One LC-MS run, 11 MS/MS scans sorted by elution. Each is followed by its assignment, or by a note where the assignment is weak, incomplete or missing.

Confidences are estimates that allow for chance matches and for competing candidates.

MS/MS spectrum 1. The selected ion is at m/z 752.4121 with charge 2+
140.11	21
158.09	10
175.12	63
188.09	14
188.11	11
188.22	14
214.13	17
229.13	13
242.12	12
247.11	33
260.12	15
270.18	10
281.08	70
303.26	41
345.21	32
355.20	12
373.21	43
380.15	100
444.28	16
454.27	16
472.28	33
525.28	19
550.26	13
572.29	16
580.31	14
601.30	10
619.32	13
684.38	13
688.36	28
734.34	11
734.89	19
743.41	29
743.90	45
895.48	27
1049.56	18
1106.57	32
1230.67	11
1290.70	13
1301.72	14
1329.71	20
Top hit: GRK[Propionyl]GPGPGGPGGAGVAR (confidence 0.40)
Fragment ions:
158.09 → y1-NH3
175.12 → y1
214.13 → b2
229.13 → y2-NH3
373.21 → b8-H2O^2+
525.28 → y13^2+
580.31 → b14^2+
684.38 → y8
743.41 → p-H2O^2+
743.90 → p-NH3^2+
895.48 → y11
1049.56 → y13
1106.57 → y14
1290.70 → y15
1301.72 → a16
1329.71 → b16

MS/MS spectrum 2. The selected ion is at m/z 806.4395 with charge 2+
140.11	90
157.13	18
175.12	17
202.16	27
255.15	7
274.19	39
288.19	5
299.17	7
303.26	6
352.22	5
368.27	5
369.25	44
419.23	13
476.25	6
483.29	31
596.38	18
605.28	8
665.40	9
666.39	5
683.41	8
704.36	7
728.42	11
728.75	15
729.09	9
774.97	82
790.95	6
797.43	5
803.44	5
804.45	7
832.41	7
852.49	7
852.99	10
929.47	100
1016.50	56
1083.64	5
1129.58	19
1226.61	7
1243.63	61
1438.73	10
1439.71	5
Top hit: K[Propionyl]K[Propionyl]NLSPGAVESDVR (confidence 0.85)
Intensity explained: 60%
Taxon: Homo sapiens
Fragment ions:
157.13 → a1
175.12 → y1
274.19 → y2
299.17 → internal K[Propionyl]N
352.22 → b2-NH3
369.25 → b2
476.25 → y4
483.29 → b3
596.38 → b4
605.28 → y5
665.40 → b5-H2O
666.39 → b5-NH3
683.41 → b5
704.36 → y6
797.43 → p-H2O^2+
832.41 → y8
929.47 → y9
1016.50 → y10
1129.58 → y11
1226.61 → y12-NH3
1243.63 → y12

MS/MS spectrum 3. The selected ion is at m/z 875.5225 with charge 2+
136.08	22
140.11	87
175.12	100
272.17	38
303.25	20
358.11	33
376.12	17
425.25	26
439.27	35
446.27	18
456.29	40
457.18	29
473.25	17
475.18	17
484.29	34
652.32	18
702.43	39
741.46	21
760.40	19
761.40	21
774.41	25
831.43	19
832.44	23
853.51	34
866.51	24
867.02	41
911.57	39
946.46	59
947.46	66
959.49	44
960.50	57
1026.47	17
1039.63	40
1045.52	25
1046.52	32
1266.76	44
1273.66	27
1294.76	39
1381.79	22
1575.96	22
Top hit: VLRDNIQGITK[Propionyl]PAIR (confidence 0.90)
Intensity explained: 36%
Taxon: Homo sapiens
Fragment ions:
175.12 → y1
439.27 → y4-NH3
456.29 → y4
484.29 → b4
741.46 → y6
866.51 → p-H2O^2+
867.02 → p-NH3^2+
911.57 → y8
1039.63 → y9
1266.76 → y11
1294.76 → b11
1381.79 → y12

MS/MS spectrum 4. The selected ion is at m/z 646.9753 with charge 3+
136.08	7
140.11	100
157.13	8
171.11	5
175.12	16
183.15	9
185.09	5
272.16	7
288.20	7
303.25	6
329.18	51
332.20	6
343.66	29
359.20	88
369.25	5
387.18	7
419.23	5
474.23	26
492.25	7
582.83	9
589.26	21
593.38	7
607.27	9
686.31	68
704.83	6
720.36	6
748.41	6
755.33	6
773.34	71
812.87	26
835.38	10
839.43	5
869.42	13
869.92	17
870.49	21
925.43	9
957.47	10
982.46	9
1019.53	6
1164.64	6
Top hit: SGK[Propionyl]YDLDFK[Propionyl]SPDDPSR (confidence 0.75)
Fragment ions:
136.08 → Imm-Y
175.12 → y1
185.09 → internal SP
272.16 → internal K[Propionyl]S
329.18 → b3
332.20 → internal FK[Propionyl]
343.66 → y6^2+
359.20 → y3
387.18 → y7^2+
419.23 → internal FK[Propionyl]S
474.23 → y4
492.25 → b4
589.26 → y5
607.27 → b5
686.31 → y6
720.36 → b6
755.33 → y7-H2O
773.34 → y7
835.38 → b7
957.47 → y8
982.46 → b8

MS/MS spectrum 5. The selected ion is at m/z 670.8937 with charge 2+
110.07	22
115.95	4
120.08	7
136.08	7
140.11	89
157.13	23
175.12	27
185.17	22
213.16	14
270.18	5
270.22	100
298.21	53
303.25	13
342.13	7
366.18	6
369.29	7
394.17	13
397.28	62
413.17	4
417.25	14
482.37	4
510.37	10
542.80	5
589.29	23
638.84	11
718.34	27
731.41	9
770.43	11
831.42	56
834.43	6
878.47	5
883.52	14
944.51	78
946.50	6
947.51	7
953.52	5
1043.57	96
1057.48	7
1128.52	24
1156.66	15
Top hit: K[Propionyl]LVIIEGDLER (confidence 0.90)
Intensity explained: 69%
Taxon: Homo sapiens
Fragment ions:
157.13 → a1
175.12 → y1
185.17 → internal LV-CO
213.16 → internal LV
270.22 → a2
298.21 → b2
369.29 → a3
397.28 → b3
417.25 → y3
482.37 → a4
510.37 → b4
589.29 → y5
718.34 → y6
831.42 → y7
944.51 → y8
1043.57 → y9
1156.66 → y10

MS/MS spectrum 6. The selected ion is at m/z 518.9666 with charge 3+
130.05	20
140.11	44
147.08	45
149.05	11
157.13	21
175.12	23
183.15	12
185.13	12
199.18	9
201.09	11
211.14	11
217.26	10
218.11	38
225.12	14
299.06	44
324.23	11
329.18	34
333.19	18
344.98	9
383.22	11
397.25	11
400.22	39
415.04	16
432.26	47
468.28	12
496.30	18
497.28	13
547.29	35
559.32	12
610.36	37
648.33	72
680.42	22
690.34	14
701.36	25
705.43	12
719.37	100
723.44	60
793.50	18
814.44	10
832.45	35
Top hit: SGK[Propionyl]APILIATDVASR (confidence 0.60)
Fragment ions:
157.13 → internal IA-CO
175.12 → y1
183.15 → internal PI-CO
185.13 → internal IA
211.14 → internal PI
324.23 → internal PIL
329.18 → b3
333.19 → y3
400.22 → b4
432.26 → y4
497.28 → b5
547.29 → y5
610.36 → b6
648.33 → y6
701.36 → y7-H2O
705.43 → b7-H2O
719.37 → y7
723.44 → b7
814.44 → y8-H2O
832.45 → y8

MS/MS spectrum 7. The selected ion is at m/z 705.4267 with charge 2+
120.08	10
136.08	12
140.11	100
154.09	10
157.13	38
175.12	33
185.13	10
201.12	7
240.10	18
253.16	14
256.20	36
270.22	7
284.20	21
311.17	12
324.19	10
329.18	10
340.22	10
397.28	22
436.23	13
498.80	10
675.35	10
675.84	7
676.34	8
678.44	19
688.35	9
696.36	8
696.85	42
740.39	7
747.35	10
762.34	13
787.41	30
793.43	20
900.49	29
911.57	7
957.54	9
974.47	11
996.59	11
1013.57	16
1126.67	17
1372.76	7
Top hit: K[Propionyl]VLIIGGGDGGVLR (confidence 0.40)
Fragment ions:
157.13 → a1
175.12 → y1
256.20 → a2
284.20 → b2
397.28 → b3
787.41 → y9
900.49 → y10
1013.57 → y11
1126.67 → y12

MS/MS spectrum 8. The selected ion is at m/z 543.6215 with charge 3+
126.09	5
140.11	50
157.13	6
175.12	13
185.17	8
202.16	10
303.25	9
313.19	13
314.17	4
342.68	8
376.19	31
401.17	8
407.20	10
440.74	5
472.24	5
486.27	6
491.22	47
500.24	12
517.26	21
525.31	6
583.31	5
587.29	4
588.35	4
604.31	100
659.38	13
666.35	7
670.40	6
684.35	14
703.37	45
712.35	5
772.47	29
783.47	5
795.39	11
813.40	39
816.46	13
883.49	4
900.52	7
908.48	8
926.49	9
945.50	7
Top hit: TPSDVK[Propionyl]ELVLDNSR (confidence 0.90)
Intensity explained: 66%
Taxon: Homo sapiens
Fragment ions:
175.12 → y1
314.17 → internal K[Propionyl]E
342.68 → b6^2+
376.19 → y3
401.17 → b4
407.20 → b7^2+
472.24 → a5
491.22 → y4
500.24 → b5
583.31 → internal PSDVK[Propionyl]
604.31 → y5
666.35 → b6-H2O
684.35 → b6
703.37 → y6
712.35 → internal PSDVK[Propionyl]E
795.39 → b7-H2O
813.40 → b7
816.46 → y7
908.48 → b8-H2O
926.49 → b8
945.50 → y8

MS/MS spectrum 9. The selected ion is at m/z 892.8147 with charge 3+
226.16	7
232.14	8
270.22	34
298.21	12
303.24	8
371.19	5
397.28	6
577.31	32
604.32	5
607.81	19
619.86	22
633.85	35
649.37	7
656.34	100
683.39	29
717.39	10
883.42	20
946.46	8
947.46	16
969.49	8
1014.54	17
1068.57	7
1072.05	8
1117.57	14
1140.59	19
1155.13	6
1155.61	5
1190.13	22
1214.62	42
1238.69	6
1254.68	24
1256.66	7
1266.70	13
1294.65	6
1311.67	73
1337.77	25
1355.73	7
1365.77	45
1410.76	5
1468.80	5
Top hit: K[Propionyl]IVHDYRQGIVPPGLTENELWR (confidence 0.35)
Fragment ions:
270.22 → a2
298.21 → b2
397.28 → b3
577.31 → b9^2+
607.81 → y10^2+
633.85 → b10^2+
649.37 → b5
656.34 → y11^2+
683.39 → b11^2+
947.46 → y7
1014.54 → y17^2+
1072.05 → y18^2+
1117.57 → y9
1140.59 → y19^2+
1214.62 → y10
1266.70 → b10
1294.65 → y11-NH3
1311.67 → y11
1337.77 → a11
1365.77 → b11

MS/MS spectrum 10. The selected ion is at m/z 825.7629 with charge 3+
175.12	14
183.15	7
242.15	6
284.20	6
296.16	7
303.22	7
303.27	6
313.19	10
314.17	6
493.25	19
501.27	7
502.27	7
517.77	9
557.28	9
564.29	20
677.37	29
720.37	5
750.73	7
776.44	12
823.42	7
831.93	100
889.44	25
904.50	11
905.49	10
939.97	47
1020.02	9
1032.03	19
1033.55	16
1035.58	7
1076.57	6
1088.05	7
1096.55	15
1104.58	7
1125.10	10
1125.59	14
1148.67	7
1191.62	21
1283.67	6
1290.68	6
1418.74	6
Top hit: LGIEK[Propionyl]TDPTTLTDEEINRFAR (confidence 0.40)
Fragment ions:
175.12 → y1
284.20 → b3
296.16 → internal EK[Propionyl]-H2O
314.17 → internal EK[Propionyl]
517.77 → y8^2+
823.42 → y14-NH3^2+
831.93 → y14^2+
889.44 → y15^2+
939.97 → y16^2+
1032.03 → y17^2+
1096.55 → y18^2+

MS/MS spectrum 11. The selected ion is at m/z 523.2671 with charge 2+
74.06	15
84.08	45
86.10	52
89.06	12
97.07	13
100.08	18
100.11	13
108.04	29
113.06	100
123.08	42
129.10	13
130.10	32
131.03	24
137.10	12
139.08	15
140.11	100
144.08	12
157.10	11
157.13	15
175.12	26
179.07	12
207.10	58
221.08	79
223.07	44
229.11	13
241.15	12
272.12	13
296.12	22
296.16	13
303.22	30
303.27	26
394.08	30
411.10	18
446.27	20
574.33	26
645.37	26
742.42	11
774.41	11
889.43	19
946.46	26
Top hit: VGDEAQSK[Propionyl]R (confidence 0.90)
Intensity explained: 17%
Fragment ions:
129.10 → a2
157.10 → b2
175.12 → y1
272.12 → b3
446.27 → y3
574.33 → y4
645.37 → y5
774.41 → y6
889.43 → y7
946.46 → y8

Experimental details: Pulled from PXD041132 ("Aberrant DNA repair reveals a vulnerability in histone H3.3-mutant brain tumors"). The sample is from Homo sapiens. Total extracts run on SDS-PAGE; histone and SNAP-H3.3 bands excised, propionylated, trypsin digested, C8 StageTip cleaned; C18 nanoLC 50-min gradient, Q Exactive HF DDA top10. Conditions of this sample: strain: U2OS; material: cells (histone gel bands from total extract). Cleavage enzyme: trypsin. Instrument used: Q Exactive HF. Fragmentation used: HCD.